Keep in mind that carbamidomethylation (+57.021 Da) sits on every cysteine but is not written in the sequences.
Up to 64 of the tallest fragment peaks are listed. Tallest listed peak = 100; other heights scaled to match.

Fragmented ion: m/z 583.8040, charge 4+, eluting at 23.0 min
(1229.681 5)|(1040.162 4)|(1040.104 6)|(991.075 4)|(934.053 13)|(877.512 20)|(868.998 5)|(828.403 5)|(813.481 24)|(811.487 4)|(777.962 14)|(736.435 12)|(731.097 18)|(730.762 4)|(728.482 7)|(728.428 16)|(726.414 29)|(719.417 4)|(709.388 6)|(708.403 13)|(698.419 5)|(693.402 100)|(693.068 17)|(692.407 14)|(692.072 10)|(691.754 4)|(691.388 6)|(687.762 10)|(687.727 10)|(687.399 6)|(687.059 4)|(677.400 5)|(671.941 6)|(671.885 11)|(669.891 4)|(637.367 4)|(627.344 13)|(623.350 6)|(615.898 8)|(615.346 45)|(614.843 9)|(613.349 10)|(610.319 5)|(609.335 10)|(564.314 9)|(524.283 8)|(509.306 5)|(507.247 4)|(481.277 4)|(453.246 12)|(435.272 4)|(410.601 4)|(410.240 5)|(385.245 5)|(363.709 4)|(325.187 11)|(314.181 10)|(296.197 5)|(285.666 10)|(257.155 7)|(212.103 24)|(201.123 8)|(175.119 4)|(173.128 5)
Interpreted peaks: 627.344 b7, 609.335 b7-H2O, 610.319 b7-NH3
Rank 1: LLQASGGGLASMPGSHFVGVEGVR[Label:13C(6)]
Chance of being right: 30%
Other candidates: something unlisted (70%)
Precursor neutral mass: 2331.187 Da

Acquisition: The material is from Homo sapiens. Protein cleavage by trypsin. Spectra from Orbitrap Fusion Lumos, fragmentation method HCD.